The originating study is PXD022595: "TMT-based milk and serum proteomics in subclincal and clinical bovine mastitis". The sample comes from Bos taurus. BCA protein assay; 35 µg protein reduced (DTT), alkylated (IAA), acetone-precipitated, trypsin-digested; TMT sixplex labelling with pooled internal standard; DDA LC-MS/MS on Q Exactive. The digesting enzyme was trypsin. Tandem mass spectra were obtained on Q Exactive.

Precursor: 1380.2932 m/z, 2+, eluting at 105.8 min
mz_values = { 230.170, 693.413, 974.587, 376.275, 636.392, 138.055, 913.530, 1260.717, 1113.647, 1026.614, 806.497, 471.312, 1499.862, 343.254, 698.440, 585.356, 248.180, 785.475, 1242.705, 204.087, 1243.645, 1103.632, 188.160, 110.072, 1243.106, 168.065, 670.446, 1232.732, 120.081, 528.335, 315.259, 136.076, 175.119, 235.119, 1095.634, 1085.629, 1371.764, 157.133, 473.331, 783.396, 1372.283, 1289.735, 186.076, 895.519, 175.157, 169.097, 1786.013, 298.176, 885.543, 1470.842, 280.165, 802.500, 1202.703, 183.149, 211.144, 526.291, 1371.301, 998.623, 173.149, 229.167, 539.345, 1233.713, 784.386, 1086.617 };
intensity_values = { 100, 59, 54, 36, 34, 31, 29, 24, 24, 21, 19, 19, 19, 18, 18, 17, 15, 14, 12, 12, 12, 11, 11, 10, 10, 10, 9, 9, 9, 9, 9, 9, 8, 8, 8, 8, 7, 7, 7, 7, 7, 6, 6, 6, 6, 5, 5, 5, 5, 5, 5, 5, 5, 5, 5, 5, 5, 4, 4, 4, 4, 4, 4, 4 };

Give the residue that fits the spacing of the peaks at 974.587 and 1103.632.
Gap 129.045: glutamate (E), residue mass 129.043.

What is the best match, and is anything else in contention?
{"(+229.16)-LQGGLSQLSFPLSVEPALGPYK(+229.16)": "near certain, 99%"}

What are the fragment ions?
- imm F, 120.081
- imm Y, 136.076
- internal PA, 169.097
- internal PL-CO, 183.149
- internal PL, 211.144
- whole tag, 230.170
- internal PLS-H2O, 280.165
- internal PLS, 298.176
- a1, 315.259
- b1, 343.254
- y1, 376.275
- b2, 471.312
- b3, 528.335
- b4, 585.356
- y3, 636.392
- a5, 670.446
- y4, 693.413
- b5, 698.440
- b6, 785.475
- y5, 806.497
- b7-H2O, 895.519
- b7, 913.530
- y7, 974.587
- a8, 998.623
- b8, 1026.614
- y8-H2O, 1085.629
- b9-H2O, 1095.634
- y8, 1103.632
- b9, 1113.647
- y9, 1202.703
- b10-H2O, 1242.705
- b10, 1260.717
- y10, 1289.735
- b12, 1470.842
- y12, 1499.862

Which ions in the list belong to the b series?
b1, b2, b3, b4, b5, b6, b7, b8, b9, b10 and b12.

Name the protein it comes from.
Pregnancy zone protein (LOC506828, F1MJK3), residues 178 to 199.